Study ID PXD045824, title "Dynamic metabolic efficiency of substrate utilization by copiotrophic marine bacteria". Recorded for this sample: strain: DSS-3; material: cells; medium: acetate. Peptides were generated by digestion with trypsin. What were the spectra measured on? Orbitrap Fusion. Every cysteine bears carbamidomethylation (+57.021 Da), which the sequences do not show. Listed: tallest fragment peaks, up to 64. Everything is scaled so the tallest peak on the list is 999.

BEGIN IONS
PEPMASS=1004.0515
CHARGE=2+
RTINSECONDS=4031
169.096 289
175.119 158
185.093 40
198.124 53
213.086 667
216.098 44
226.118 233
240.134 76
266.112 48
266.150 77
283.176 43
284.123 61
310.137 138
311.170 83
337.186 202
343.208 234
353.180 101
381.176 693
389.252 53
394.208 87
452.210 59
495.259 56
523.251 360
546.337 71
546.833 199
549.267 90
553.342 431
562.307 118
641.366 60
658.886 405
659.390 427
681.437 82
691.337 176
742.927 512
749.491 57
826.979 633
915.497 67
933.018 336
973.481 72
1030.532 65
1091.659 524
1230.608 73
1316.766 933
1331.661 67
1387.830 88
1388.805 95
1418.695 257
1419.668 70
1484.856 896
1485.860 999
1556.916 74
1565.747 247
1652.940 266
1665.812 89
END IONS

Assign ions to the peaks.
169.096 (internal-AP); 175.119 (y(1)); 185.093 (internal-PD-CO); 198.124 (internal-PQ-CO); 213.086 (internal-PD); 226.118 (internal-PQ); 240.134 (b(3)); 266.150 (internal-PAP); 284.123 (internal-APD); 310.137 (internal-PDP); 337.186 (internal-PAPA); 343.208 (y(3)); 381.176 (internal-APDP); 394.208 (internal-PAPQ); 452.210 (b(5)); 495.259 (a(6)); 523.251 (b(6)); 546.337 (y(10) 2+); 549.267 (internal-PDPAPA); 553.342 (y(5)); 658.886 (y(12) 2+); 659.390 (y(12) 2+ iso1); 681.437 (y(6)); 691.337 (b(8)); 742.927 (y(14) 2+); 826.979 (y(16) 2+); 933.018 (y(18) 2+); 1091.659 (y(10)); 1316.766 (y(12)); 1484.856 (y(14)); 1485.860 (y(14) iso1); 1652.940 (y(16))

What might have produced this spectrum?
AAPDPAPAPQPAEIKPIPAR 99%

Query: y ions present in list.
y1, y3, y5, y6, y10, y12, y14, y16 and y18.

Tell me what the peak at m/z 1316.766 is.
m/z 1316.766, ion y(12), the last 12 residues (PQPAEIKPIPAR), charge 1+.